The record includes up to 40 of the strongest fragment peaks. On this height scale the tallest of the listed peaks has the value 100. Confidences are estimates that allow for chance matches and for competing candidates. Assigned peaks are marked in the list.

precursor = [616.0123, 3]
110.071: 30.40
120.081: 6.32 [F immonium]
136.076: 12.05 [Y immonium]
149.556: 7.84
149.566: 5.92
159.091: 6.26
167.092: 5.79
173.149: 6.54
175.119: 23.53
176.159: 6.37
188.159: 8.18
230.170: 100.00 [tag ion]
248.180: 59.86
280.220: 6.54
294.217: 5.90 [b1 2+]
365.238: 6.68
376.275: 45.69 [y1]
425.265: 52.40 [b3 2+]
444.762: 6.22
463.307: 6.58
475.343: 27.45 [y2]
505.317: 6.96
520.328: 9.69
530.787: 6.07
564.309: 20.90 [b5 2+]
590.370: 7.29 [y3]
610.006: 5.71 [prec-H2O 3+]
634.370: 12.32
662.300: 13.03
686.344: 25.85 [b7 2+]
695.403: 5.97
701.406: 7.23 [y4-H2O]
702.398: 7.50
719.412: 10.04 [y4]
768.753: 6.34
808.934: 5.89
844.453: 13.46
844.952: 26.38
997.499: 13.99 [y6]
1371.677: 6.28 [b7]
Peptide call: (+229.16)-K(+229.16)FDYDEDVK(+229.16)
Confidence: 0.99
PTMs: a TMT 6/10/11-plex tag on the N-terminus, a TMT 6/10/11-plex tag on K1 and a TMT 6/10/11-plex tag on K9; Chemical formula: C76[13C]12H135N14[15N]3O25; Calculated mass: 1845.0129 Da; Precursor mass error: +1.2 ppm; Cleavages seen: 6 of 8; Order not shown by the fragments: F2-D3, Y4-D5

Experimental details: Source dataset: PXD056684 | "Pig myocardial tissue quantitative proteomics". Taxon: Sus scrofa domesticus. Recorded for this sample: strain: Large White; material: myocardial tissue. Proteins were subjected to digestion with trypsin. These are HCD spectra acquired on Orbitrap Fusion.